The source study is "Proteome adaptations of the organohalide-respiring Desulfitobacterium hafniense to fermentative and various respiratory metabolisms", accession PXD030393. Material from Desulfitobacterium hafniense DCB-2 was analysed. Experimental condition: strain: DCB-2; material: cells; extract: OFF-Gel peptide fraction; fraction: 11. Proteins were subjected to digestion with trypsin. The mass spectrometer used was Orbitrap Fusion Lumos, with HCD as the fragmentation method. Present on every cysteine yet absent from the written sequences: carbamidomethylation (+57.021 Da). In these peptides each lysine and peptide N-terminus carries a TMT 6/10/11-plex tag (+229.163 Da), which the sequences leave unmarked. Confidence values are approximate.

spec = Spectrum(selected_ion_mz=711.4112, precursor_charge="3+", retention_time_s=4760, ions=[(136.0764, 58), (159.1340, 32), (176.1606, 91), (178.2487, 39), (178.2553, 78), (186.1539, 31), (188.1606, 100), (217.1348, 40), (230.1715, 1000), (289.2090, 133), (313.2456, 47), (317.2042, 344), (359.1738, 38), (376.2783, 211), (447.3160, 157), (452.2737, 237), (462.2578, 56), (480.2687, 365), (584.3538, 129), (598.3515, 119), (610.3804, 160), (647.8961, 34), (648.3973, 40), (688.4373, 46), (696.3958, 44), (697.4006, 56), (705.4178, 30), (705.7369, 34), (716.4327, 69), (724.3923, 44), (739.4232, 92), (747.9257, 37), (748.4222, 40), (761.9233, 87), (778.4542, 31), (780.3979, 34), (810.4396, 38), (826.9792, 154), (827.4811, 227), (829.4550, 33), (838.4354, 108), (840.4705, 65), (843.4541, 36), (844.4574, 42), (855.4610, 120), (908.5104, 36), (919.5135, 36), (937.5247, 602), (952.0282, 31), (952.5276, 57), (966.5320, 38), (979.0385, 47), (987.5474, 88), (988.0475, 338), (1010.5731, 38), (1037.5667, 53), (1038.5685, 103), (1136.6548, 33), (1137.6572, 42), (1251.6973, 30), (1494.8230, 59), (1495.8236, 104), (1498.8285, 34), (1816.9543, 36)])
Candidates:
- SYPFNKPTEYAK (very strong, 99%)
PTMs: only the fixed ones; Molecular formula: C92[13C]12H157N18[15N]3O26; Cleavages seen: 11 of 11; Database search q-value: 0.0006; Cleavage: one end was not made by the enzyme; Order not fixed by the main ion series: none
Peak identities: {"y1": 376.28, "y2": 447.32, "y3": 610.38, "y4": 739.42, "y5": 840.47, "y6": 937.52, "y7++": 647.90, "y9++": 778.45, "y10++": 826.98, "y11++": 908.51, "b1": 317.20, "b2": 480.27, "b4": 724.39, "b5": 838.44, "b6++": 598.35, "b8++": 697.40, "b9++": 761.92, "b10++": 843.45, "y6-H2O": 919.51, "b2-H2O": 462.26, "a1": 289.21, "a2": 452.27, "a4": 696.40, "a5": 810.44, "parent-NH3+++": 705.74, "PFN internal": 359.17, "PFNK internal": 716.43, "immonium Y": 136.08, "cleaved tag": 230.17, "y7++ 13C": 648.40, "y10++ 13C": 827.48}